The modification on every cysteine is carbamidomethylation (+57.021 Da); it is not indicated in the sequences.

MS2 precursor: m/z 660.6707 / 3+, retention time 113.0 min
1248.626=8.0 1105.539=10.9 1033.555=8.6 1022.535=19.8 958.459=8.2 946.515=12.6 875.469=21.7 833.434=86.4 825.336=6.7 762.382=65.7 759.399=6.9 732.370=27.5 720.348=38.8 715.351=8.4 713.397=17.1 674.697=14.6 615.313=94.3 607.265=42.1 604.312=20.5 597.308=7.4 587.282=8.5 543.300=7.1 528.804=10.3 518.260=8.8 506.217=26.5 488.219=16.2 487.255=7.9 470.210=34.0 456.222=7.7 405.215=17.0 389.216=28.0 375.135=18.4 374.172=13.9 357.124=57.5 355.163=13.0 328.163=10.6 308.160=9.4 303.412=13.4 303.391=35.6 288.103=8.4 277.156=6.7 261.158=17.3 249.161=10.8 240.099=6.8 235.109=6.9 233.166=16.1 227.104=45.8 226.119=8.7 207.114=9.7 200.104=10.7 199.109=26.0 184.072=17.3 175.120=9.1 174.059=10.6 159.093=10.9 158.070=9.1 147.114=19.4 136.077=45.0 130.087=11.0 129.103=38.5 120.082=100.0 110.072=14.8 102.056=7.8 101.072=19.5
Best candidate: YLQQAQPEFIFPEGANK [99%]
Modified residues: none
Chemical formula: C92H134N22O27
Monoisotopic mass: 1978.9789 Da
Precursor mass error: +5.7 ppm
Bonds covered: 12 of 16
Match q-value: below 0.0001
From protein: SD19278p (Tim23, Q8MRW1)
Protein positions: 48-64
Order taken from the database: Y1-L2, Q4-A5, P7-E8, G14-A15
Fragment ions:
147.11 y1 +K
261.16 y2 +N
389.22 y4 +GA
518.26 y5 +E
615.31 y6 +P
308.16 y6++
762.38 y7 +F
875.47 y8 +I
1022.54 y9 +F
1248.63 y11 +PE
277.16 b2 +YL
405.22 b3 +Q
604.31 b5 +QA
732.37 b6 +Q
958.46 b8 +PE
1105.54 b9 +F
129.10 y1-H2O
130.09 y1-NH3
597.31 y6-H2O
587.28 b5-NH3
715.35 b6-NH3
249.16 a2
199.11 internal PE-CO
200.10 internal QA
226.12 internal QP
227.10 internal PE
328.16 internal QQA
355.16 internal QPE
374.17 internal PEF
456.22 internal QQAQ
487.26 internal PEFI
101.07 Imm-Q
102.06 Imm-E
120.08 Imm-F
136.08 Imm-Y

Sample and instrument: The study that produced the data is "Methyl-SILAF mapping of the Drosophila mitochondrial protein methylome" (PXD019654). The sample was taken from Drosophila melanogaster. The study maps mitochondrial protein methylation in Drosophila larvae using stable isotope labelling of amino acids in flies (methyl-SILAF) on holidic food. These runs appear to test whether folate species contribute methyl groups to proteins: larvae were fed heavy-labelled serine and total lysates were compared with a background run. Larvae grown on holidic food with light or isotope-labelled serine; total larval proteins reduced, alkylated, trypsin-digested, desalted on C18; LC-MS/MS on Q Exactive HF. The digesting enzyme was trypsin. Method used for fragmentation: HCD.